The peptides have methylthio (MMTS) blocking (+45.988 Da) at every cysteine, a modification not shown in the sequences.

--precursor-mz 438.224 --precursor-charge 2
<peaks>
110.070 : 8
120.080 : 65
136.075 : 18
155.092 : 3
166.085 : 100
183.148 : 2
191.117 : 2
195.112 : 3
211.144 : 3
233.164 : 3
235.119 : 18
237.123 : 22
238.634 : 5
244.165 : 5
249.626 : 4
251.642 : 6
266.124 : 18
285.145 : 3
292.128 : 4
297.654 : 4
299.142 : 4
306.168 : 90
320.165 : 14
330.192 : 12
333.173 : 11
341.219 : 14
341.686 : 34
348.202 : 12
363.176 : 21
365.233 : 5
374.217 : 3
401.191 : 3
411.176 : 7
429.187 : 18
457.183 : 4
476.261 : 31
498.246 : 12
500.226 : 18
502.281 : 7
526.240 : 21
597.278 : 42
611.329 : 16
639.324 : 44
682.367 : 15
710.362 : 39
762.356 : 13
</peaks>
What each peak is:
166.085  y1
237.123  y2
762.356  y6
211.144  b2
348.202  b3
476.261  b4
238.634  b4²⁺
639.324  b5
320.165  b5²⁺
710.362  b6
330.192  b3-H2O
183.148  a2
611.329  a5
682.367  a6
235.119  int. PH
266.124  int. HQ
292.128  int. QY
363.176  int. PHQ
429.187  int. HQY
500.226  int. HQYA
526.240  int. PHQY
597.278  int. PHQYA
110.070  imm. H
120.080  imm. F
136.075  imm. Y
Candidates:
1. LPHQYAF	98%
Molecular formula: C43H58N10O10; Theoretical neutral mass: 874.4337 Da; Intensity explained: 72%; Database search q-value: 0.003; Neutral mass: 874.433 Da; Termini: one end was not made by the enzyme

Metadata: Protease: trypsin. MS instrument: LTQ Orbitrap Elite.